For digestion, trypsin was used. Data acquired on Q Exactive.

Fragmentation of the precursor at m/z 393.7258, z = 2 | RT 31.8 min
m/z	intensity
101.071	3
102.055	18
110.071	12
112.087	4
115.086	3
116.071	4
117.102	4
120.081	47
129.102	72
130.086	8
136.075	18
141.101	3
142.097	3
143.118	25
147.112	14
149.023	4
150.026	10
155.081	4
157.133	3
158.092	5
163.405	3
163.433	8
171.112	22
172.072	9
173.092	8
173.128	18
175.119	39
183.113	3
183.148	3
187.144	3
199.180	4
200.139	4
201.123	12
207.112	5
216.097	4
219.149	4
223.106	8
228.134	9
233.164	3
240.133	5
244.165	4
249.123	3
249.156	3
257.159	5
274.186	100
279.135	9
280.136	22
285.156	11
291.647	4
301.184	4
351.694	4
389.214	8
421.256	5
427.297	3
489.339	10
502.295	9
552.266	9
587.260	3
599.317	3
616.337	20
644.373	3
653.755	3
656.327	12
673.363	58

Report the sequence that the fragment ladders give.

The precursor ion at m/z 393.7258 carries charge 2+, so its neutral mass is 785.437 Da.

y series, reading in from the C-terminus, initial value water plus a proton (19.018):
y1 175.119: +156.101 = R
y2 274.186: +99.067 = V
y3 389.214: +115.028 = D
y4 502.295: +113.081 = L/I
y5 616.337: +114.042 = N
y6 673.363: +57.026 = G
What remains between the final y ion and the whole peptide (MH+)? 113.08 = L/I

Series: b; read from: N-terminus; start: a proton (1.007):
b2 171.112: +170.105 = a gap, perhaps A + V, or G + L/I
b3 285.156: +114.044 = N

The sequence assigned to this spectrum is LGNLDVR, and its computed mass is 785.440 Da. Caveat: nothing in these steps tells L from I.

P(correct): 99%
What each peak is: imm R-NH3 at 112.087, a2 at 143.118, y1-NH3 at 158.092, b2 at 171.112, GN internal at 172.072, y1 at 175.119, NL-CO internal at 200.139, NL internal at 228.134, a3 at 257.159, y2 at 274.186, b3 at 285.156, y3 at 389.214, y4 at 502.295, y5-NH3 at 599.317, y5 at 616.337, y6 at 673.363